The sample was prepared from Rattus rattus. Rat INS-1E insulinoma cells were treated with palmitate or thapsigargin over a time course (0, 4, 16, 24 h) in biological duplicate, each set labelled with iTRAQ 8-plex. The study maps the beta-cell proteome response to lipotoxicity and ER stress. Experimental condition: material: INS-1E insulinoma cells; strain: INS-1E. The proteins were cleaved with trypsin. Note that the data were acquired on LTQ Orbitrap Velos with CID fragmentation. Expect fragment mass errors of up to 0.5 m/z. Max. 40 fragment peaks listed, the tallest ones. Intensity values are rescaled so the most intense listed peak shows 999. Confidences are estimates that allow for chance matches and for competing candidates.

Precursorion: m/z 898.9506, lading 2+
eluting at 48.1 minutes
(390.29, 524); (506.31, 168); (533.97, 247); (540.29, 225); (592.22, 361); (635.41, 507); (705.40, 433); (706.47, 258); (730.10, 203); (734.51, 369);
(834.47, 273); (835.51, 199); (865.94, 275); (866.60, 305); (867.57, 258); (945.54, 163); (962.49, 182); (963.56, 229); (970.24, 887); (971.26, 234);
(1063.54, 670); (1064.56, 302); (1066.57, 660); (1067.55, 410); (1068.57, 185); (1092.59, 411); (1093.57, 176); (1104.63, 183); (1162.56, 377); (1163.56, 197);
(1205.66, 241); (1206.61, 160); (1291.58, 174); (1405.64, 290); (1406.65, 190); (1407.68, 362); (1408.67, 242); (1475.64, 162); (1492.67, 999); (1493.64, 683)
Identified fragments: [(390.29, "y3+"), (592.22, "y5+"), (705.40, "y6+"), (834.47, "y7+"), (962.49, "y8+"), (1063.54, "y9+"), (1162.56, "y10+"), (1291.58, "y11+"), (1405.64, "y12+"), (506.31, "b2+"), (635.41, "b3+"), (734.51, "b4+"), (835.51, "b5+"), (963.56, "b6+"), (1092.59, "b7+"), (1205.66, "b8+"), (1407.68, "b10+"), (945.54, "b6-H2O+"), (1064.56, "y9+ M+1"), (1093.57, "b7+ M+1"), (1163.56, "y10+ M+1"), (1206.61, "b8+ M+1"), (1406.65, "y12+ M+1"), (1408.67, "b10+ M+1")]
Candidate sequences:
  [+304.2054]-SNEVTQEISDNTR, confident
Formula: C65[13C]7H121N22[15N]O30 | Monoisotopic mass: 1795.8855 Da | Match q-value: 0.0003 | Precursor neutral mass: 1795.887 Da